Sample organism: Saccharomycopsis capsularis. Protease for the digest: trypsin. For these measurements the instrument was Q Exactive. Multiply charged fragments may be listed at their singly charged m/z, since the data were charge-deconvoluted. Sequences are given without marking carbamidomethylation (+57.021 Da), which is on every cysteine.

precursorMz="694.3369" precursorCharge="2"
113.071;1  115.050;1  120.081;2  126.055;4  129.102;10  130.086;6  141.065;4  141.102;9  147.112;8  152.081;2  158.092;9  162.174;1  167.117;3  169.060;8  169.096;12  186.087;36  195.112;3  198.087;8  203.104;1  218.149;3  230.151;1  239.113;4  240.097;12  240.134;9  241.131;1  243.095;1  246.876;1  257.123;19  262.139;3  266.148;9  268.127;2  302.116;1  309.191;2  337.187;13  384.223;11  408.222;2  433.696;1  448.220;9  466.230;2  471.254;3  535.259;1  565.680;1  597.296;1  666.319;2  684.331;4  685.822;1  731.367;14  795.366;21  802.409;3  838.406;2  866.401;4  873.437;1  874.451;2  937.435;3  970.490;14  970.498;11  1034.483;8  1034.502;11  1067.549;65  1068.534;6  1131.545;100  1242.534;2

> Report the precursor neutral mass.
1386.659 Da, from (m/z − 1.00728) × 2.

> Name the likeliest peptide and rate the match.
NAAPPAAPYSPGM[Oxidation]K 0.95

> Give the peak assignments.
y11 = 1131.545; y11-CH4SO = 1067.549; b2 = 186.087; y7 = 795.366; b3 = 257.123; y7-CH4SO = 731.367; AAPP internal = 337.187; AP internal = 169.096; b3-NH3 = 240.097; y4-CH4SO = 384.223; y10 = 1034.502; y10-CH4SO = 970.498; y1-H2O = 129.102; y4 = 448.220; APP internal = 266.148; AP-CO internal = 141.102; AAP internal = 240.134; a2 = 158.092; b2-NH3 = 169.060; y1 = 147.112; y1-NH3 = 130.086; y8 = 866.401; b3-H2O = 239.113; y8-CH4SO = 802.409; y5-CH4SO = 471.254; y9 = 937.435; PP internal = 195.112; PP-CO internal = 167.117; y9-CH4SO = 873.437; p-NH3++ = 685.822; y2-CH4SO = 230.151; PPAAPY internal = 597.296; PGM[Oxidation] internal = 302.116

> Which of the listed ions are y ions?
y1, y4, y7, y8, y9, y10 and y11.

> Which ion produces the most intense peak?
Peak m/z 1131.545 -> y11: the last 11 residues (PPAAPYSPGMK), charge 1+.

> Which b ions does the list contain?
b2 and b3.

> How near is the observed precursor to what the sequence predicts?
-0.7 ppm, based on a calculated m/z of 694.3374.